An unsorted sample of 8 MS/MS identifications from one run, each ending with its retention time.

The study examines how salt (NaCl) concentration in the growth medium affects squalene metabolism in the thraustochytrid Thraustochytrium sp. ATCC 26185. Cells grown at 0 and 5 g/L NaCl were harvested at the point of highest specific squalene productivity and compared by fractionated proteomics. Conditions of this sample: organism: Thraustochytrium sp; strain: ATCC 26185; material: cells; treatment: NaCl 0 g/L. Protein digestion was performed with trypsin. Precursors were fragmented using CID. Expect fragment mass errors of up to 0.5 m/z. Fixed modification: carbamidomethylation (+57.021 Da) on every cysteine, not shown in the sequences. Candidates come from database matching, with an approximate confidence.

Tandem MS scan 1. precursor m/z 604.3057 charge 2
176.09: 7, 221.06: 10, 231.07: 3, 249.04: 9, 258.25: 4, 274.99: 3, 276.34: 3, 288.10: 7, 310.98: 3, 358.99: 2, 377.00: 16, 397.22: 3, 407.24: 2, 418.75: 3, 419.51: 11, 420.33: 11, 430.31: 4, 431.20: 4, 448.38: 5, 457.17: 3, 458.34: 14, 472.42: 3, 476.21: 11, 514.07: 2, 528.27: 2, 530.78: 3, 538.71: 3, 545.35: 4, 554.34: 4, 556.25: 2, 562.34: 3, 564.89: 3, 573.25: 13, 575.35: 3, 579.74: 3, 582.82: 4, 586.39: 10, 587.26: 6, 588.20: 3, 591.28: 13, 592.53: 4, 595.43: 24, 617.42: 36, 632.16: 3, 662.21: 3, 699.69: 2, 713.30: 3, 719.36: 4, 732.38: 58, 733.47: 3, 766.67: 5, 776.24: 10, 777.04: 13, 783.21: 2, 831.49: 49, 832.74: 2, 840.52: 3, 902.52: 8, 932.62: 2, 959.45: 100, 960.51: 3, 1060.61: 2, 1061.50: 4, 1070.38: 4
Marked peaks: y3 407.24 | y5 617.42 | y6 732.38 | y7 831.49 | y8 902.52 | y9 959.45 | y10 1060.61 | y10²⁺ 530.78 | b2 249.04 | b4 377.00 | b5 476.21 | b6 591.28 | b10 1061.50 | b2-H2O 231.07 | b3-H2O 288.10 | b5-H2O 458.34 | b6-H2O 573.25 | a2 221.06 | precursor-H2O²⁺ 595.43 | y6 13C 733.47 | y9 13C 960.51
Proposed sequence: FTGAVDPLMEK [very strong, 99%]
RT: 34.2 min

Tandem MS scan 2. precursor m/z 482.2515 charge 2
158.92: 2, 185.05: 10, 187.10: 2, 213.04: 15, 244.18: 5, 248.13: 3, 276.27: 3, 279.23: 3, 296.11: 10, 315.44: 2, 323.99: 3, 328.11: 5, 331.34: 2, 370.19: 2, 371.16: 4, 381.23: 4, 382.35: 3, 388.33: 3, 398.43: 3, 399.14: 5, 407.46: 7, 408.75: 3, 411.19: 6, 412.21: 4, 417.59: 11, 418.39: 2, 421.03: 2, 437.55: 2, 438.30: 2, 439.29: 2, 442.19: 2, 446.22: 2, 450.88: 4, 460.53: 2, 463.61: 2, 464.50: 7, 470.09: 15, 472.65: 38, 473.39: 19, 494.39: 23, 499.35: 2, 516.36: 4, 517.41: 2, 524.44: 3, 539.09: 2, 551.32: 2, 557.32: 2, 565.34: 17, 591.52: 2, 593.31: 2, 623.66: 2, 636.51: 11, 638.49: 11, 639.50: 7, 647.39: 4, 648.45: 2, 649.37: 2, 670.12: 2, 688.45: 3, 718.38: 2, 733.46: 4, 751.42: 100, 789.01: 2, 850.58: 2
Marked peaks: y2 276.27 | y3 407.46 | y4 494.39 | y5 565.34 | y6 636.51 | y7 751.42 | b2 213.04 | b3 328.11 | b4 399.14 | b5 470.09 | b6 557.32 | b7 688.45 | y7-H2O 733.46 | b4-H2O 381.23 | a2 185.05 | precursor-H2O²⁺ 473.39
Proposed sequence: LVDAASMTR [very strong, 99%]
RT: 20.3 min

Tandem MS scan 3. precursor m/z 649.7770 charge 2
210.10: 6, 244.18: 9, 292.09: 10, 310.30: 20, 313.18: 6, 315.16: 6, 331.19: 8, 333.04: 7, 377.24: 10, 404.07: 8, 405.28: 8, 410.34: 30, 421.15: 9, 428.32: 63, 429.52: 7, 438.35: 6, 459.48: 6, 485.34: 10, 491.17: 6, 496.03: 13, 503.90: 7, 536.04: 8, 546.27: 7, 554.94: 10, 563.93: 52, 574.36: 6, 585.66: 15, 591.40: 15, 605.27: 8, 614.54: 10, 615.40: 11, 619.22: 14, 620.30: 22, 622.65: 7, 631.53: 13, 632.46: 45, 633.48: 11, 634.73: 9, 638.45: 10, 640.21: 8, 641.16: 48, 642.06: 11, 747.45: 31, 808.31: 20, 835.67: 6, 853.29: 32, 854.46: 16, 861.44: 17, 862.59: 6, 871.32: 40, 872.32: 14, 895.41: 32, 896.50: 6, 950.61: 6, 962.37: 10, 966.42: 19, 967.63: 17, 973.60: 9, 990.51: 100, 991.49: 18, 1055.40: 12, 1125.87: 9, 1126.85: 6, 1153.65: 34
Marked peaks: y2 244.18 | y3 331.19 | y4 428.32 | y5 591.40 | y7 808.31 | y8 895.41 | y9 966.42 | y10²⁺ 563.93 | y11²⁺ 614.54 | b3 333.04 | b4 404.07 | b5 491.17 | b8 871.32 | b10 1055.40 | y3-H2O 313.18 | y4-H2O 410.34 | y5-NH3 574.36 | y10-H2O²⁺ 554.94 | y11-H2O²⁺ 605.27 | b3-H2O 315.16 | b8-H2O 853.29 | precursor-H2O²⁺ 641.16 | y4 13C 429.52 | b8-H2O 13C 854.46 | b8 13C 872.32 | y8 13C 896.50
Proposed sequence: ATCASCGYPSPK [very strong, 99%]
RT: 15.9 min

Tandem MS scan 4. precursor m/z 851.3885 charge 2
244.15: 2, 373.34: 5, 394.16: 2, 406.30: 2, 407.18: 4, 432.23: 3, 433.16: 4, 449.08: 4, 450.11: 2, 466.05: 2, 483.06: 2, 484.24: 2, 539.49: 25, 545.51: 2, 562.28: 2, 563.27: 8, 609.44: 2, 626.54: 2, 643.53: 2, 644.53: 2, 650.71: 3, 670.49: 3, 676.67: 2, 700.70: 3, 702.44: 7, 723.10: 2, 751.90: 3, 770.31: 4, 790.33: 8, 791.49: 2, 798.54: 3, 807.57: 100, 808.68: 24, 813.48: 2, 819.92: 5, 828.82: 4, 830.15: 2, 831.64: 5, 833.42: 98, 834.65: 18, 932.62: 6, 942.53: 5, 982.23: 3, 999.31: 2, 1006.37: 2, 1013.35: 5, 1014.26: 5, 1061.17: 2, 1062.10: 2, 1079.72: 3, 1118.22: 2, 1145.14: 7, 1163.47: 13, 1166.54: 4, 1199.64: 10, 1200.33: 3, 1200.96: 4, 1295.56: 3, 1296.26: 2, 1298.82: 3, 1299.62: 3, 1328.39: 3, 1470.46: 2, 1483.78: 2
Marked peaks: y5 539.49 | y6 702.44 | y8 932.62 | y9 1079.72 | y10 1166.54 | b3 407.18 | b6 770.31 | b9 1163.47 | y7-H2O 813.48
Proposed sequence: M(+15.99)CVESFTEYPPLGR [very strong, 99%]
RT: 41.2 min

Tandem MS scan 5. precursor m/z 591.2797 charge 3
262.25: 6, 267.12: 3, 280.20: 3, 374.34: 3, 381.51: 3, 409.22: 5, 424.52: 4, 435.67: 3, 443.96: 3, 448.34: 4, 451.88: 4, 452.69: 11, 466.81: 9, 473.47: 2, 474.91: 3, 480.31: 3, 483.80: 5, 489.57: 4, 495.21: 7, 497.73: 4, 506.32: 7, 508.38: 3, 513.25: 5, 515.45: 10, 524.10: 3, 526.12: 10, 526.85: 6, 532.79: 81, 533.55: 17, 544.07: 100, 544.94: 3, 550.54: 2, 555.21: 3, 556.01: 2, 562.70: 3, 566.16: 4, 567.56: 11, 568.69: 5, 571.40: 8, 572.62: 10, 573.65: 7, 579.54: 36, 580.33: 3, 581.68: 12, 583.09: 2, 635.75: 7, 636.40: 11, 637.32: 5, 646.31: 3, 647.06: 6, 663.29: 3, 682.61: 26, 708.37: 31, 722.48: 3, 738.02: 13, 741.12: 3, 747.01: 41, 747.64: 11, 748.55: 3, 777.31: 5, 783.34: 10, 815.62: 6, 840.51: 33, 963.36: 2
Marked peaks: y4 448.34 | y5 579.54 | y6 636.40 | y7 783.34 | y8 840.51 | y10²⁺ 532.79 | y12²⁺ 647.06 | y13²⁺ 682.61 | y14²⁺ 747.01 | y15²⁺ 815.62 | y15³⁺ 544.07 | b3 280.20 | b4 409.22 | b5 480.31 | b7 708.37 | b9²⁺ 466.81 | y14-H2O²⁺ 738.02 | b3-H2O 262.25 | y6 13C 637.32
Proposed sequence: AAHEALDSHGFGMSSVR [very strong, 99%]
RT: 25.1 min

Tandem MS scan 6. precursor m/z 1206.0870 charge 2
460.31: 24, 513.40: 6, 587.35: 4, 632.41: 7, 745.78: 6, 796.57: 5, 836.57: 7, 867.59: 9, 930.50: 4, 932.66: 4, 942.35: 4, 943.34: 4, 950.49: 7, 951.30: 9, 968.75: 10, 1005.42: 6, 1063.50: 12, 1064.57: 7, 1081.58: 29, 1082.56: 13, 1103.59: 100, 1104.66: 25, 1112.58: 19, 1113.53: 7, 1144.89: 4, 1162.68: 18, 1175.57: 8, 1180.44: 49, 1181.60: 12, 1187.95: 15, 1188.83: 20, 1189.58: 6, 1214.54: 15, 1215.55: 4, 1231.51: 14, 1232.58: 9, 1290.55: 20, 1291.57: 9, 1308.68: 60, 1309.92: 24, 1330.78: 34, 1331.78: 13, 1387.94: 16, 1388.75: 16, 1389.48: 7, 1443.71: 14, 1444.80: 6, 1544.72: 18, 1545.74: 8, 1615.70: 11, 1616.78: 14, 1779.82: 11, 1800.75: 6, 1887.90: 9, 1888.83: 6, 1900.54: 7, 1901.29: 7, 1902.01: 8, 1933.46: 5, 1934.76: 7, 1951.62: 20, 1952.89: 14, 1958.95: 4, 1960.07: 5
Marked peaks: y4 460.31 | y6 632.41 | y10 1103.59 | y11 1231.51 | y12 1330.78 | y13 1443.71 | y14 1544.72 | y15 1615.70 | y17 1800.75 | y18 1887.90 | y19 1958.95 | b8 796.57 | b9 867.59 | b11 1081.58 | b12 1180.44 | b13 1308.68 | b17 1779.82 | y11-NH3 1214.54 | b10-H2O 950.49 | b10-NH3 951.30 | b11-H2O 1063.50 | b12-H2O 1162.68 | b13-H2O 1290.55 | b19-NH3 1934.76 | b11 13C 1082.56 | y10 13C 1104.66 | b12 13C 1181.60 | y11-NH3 13C 1215.55 | y11 13C 1232.58 | b13-H2O 13C 1291.57 | y12 13C 1331.78 | y13 13C 1444.80 | y14 13C 1545.74 | y18 13C 1888.83 | y19 13C 1960.07
Proposed sequence: HTDVASGQATIVQPCTLGDLGDR [very strong, 99%]
RT: 37.9 min

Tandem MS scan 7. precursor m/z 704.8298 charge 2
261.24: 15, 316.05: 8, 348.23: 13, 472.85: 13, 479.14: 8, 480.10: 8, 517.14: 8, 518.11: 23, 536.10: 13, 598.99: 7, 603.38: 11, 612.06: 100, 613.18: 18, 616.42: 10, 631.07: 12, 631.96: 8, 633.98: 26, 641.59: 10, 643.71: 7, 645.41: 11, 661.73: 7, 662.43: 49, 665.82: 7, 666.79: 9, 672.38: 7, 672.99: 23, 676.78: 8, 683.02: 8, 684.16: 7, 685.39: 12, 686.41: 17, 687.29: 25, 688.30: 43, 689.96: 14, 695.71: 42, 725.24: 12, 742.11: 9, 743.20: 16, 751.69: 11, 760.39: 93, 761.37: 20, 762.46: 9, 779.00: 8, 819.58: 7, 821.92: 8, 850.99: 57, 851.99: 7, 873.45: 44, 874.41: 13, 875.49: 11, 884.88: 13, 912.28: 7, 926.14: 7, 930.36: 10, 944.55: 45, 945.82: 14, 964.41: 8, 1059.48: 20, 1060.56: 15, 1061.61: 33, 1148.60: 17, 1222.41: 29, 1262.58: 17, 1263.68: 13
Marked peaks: y2 261.24 | y3 348.23 | y4 479.14 | y5 616.42 | y7 760.39 | y8 873.45 | y9 944.55 | y9²⁺ 472.85 | y10 1059.48 | y11²⁺ 612.06 | b9 930.36 | b10 1061.61 | b11 1148.60 | b12 1262.58 | y6-H2O 685.39 | b7-H2O 688.30 | precursor-H2O²⁺ 695.71 | y7 13C 761.37 | y8 13C 874.41 | y10 13C 1060.56 | b12 13C 1263.68
Proposed sequence: SVYDALGSHMSNK [very strong, 99%]
RT: 26.5 min

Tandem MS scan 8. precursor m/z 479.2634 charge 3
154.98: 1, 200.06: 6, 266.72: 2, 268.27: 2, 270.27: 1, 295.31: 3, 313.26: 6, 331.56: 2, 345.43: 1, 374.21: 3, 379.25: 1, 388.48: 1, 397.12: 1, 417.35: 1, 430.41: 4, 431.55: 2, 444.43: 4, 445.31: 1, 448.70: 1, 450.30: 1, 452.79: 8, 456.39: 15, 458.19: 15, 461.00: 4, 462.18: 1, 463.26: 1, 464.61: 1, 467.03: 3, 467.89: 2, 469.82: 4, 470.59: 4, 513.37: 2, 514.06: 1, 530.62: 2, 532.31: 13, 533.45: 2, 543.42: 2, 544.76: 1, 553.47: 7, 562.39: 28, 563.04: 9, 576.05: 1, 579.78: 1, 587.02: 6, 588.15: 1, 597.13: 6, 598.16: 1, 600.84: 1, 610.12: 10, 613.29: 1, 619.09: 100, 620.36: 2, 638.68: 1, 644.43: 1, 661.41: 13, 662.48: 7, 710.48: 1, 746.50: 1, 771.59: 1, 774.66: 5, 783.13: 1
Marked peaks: y4 532.31 | y5 661.41 | y6 774.66 | y7²⁺ 456.39 | y9²⁺ 562.39 | y10²⁺ 619.09 | b2 200.06 | b3 313.26 | b8²⁺ 452.79 | y9-H2O²⁺ 553.47 | y10-H2O²⁺ 610.12 | b3-H2O 295.31 | y4 13C 533.45
Proposed sequence: AKLPDHIEPM(+15.99)IR [very strong, 99%]
RT: 22.6 min